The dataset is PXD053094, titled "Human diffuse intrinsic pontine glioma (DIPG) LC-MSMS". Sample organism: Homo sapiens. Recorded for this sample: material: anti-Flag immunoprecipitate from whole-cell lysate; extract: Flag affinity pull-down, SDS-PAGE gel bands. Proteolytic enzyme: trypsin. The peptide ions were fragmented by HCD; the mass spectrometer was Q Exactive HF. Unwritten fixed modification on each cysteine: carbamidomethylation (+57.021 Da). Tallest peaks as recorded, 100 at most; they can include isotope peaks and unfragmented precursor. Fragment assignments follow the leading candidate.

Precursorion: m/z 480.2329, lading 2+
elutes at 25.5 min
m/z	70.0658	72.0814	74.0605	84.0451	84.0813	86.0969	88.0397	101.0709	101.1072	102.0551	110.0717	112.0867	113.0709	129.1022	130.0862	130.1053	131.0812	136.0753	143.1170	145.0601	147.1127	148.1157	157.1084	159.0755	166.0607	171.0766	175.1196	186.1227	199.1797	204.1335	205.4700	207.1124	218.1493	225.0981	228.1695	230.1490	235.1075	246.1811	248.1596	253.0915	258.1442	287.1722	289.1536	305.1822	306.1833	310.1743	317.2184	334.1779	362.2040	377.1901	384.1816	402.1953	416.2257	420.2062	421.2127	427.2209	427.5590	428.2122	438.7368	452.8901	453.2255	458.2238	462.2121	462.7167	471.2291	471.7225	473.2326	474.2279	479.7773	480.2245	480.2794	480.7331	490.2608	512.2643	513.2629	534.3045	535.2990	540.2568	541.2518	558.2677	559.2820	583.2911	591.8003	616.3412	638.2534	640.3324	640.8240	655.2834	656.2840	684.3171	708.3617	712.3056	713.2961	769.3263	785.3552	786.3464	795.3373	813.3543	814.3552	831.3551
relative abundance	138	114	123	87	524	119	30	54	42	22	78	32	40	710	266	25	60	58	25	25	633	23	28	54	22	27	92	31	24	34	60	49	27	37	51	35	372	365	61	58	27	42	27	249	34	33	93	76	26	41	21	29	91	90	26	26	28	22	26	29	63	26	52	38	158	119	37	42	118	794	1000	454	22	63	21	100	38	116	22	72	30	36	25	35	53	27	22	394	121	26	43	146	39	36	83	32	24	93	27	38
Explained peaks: 147.11 y_1 +K, 248.16 y_2 +T, 305.18 y_3 +G, 420.21 y_4 +N(deam), 377.19 b_3 +RGY, 540.26 b_4 +Y, 655.28 b_5 +N(deam), 712.31 b_6 +G, 813.35 b_7 +T, 129.10 y_1-H2O, 130.09 y_1-NH3, 230.15 y_2-H2O, 287.17 y_3-H2O, 402.20 y_4-H2O, 785.36 y_7-H2O, 638.25 b_5-NH3, 795.34 b_7-H2O, 512.26 a_4, 471.23 prec-H2O++, 471.72 prec-NH3++, 74.06 immonium T, 84.08 immonium K-NH3, 101.11 immonium K, 112.09 immonium R-NH3, 136.08 immonium Y, 130.11 y_1-H2O isotope, 148.12 y_1 isotope, 306.18 y_3 isotope, 421.21 y_4 isotope, 513.26 a_4 isotope, 656.28 b_5 isotope, 814.36 b_7 isotope
Putative peptide: RGYYN(deam)GTK
ID confidence: almost certain
Also possible: none close
Mods: deamidation on N5
Elemental formula: C42H62N12O14
Calculated monoisotopic mass: 958.4508 Da
Precursor mass error: +0.4 ppm
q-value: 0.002
Order not shown by the fragments: R1-Y3